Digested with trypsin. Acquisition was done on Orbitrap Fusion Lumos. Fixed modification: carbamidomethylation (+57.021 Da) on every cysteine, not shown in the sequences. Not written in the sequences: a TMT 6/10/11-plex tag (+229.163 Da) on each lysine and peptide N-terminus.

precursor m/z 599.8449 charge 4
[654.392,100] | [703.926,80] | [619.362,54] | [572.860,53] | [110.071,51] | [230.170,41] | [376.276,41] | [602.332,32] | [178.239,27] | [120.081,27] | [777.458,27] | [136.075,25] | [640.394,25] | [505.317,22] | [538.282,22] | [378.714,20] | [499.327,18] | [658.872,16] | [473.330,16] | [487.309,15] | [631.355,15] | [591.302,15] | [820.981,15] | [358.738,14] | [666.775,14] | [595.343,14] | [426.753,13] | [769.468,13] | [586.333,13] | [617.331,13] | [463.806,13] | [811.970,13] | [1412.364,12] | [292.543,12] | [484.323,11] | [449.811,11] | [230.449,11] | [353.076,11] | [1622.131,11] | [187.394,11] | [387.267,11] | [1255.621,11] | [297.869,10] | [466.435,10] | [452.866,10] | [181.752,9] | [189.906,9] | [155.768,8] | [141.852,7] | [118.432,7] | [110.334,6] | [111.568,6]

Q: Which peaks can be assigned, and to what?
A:
H immonium: 110.071
F immonium: 120.081
Y immonium: 136.075
tag ion: 230.170
b2^2+: 358.738
y1: 376.276
y4^2+: 378.714
b4^2+: 463.806
y2-H2O: 487.309
b5^2+: 499.327
y2: 505.317
b6^2+: 572.860
prec-H2O^4+: 595.343
y3-NH3: 602.332
y3: 619.362
b12^3+: 631.355
b7^2+: 654.392
b8^2+: 703.926
b9^2+: 777.458
b10-H2O^2+: 811.970
b10^2+: 820.981

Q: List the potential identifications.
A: EKPLAFYVFSHNEK
Probability correct: 99%
Competing matches: none

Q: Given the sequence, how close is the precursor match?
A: Expected m/z 599.8450; deviation -0.1 ppm.

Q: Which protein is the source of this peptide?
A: Aldehyde dehydrogenase (ALDH3A2, A0ABI7XY13), residues 356 to 369.

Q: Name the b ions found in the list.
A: b2, b4, b5, b6, b7, b8, b9, b10 and b12.

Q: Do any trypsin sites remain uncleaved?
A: Count: 0.